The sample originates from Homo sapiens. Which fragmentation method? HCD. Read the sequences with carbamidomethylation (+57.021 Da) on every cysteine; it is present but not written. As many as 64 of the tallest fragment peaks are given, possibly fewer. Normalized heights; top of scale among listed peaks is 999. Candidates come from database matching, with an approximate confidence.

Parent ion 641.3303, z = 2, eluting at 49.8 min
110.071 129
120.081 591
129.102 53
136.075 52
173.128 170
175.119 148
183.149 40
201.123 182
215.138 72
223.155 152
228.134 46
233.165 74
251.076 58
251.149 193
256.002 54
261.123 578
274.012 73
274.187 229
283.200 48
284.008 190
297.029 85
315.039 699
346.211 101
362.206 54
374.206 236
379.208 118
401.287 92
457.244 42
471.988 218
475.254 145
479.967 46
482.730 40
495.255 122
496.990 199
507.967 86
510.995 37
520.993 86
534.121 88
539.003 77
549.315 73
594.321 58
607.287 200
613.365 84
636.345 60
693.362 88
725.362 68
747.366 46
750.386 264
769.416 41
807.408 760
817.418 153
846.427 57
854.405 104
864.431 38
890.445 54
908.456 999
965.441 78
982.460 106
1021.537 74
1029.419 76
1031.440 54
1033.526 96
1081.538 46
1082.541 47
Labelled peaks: imm. F 120.081, y1 175.119, int(IT) 215.138, int(GIG) 228.134, b2 261.123, a3 346.211, int(FIT) 362.206, b3 374.206, y3 379.208, b4-H2O 457.244, b4 475.254, y5 549.315, y6 636.345, y7 693.362, y8 750.386, y9 807.408, y10-H2O 890.445, y10 908.456, y11 1021.537
Interpretation: [Acetyl]-AFITGGGSGIGFR, 0.99
Chemical formula: C58H88N16O17
Monoisotopic mass: 1280.6513 Da
Precursor error: -4.1 ppm
Cleavages seen: 9 of 12
From protein: Peroxisomal 2,4-dienoyl-CoA reductase [(3E)-enoyl-CoA-producing] (DECR2, Q9NUI1)
Species: Homo sapiens
Stretches of unproven order: A1-F2, G9-I10, G11-F12